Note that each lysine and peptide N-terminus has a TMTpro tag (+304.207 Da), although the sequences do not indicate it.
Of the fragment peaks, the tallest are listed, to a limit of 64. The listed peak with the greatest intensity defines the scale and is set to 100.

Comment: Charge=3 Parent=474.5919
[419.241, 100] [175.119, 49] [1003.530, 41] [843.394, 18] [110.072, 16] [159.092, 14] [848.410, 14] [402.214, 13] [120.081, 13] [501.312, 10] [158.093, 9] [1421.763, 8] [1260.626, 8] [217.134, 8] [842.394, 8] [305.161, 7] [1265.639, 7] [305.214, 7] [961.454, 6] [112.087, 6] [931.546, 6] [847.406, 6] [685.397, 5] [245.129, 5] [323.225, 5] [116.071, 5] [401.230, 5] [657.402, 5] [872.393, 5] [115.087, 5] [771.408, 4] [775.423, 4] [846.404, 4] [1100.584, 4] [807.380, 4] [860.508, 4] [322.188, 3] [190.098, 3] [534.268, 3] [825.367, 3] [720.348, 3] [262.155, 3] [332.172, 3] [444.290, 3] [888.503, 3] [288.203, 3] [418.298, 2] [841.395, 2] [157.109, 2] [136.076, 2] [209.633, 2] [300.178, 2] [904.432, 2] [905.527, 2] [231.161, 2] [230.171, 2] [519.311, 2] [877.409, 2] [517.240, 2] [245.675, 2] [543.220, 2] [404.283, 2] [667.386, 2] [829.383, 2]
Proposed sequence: RGPSWDPFR
Probability correct: 0.99
Mods: only the fixed ones
Molecular formula: C59[13C]7H97N17[15N]2O16
Calculated mass: 1420.7536 Da
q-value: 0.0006
Organism: Homo sapiens
Marked peaks: {"112.087": "imm(R-17)", "120.081": "imm(F)", "157.109": "y1-18", "158.093": "y1-17", "159.092": "imm(W)", "175.119": "y1", "217.134": "internal-PF-28", "231.161": "b1^2", "245.129": "internal-PF", "305.161": "y2-17", "305.214": "cleaved tag", "322.188": "y2", "401.230": "y3-18", "402.214": "y3-17", "419.241": "y3", "501.312": "b2-17", "517.240": "y4-17", "534.268": "y4", "685.397": "b4-17", "720.348": "y5", "807.380": "y6", "860.508": "a5", "888.503": "b5", "904.432": "y7", "961.454": "y8", "1003.530": "b6", "1100.584": "b7", "1421.763": "parent"}

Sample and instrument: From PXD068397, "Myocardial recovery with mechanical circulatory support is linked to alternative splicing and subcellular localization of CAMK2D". Sample origin: Homo sapiens. Peptides were generated by digestion with trypsin. Instrument | Q Exactive HF-X. These are deconvoluted peaks, so an ion of higher charge, the precursor included, can appear at its 1+ m/z.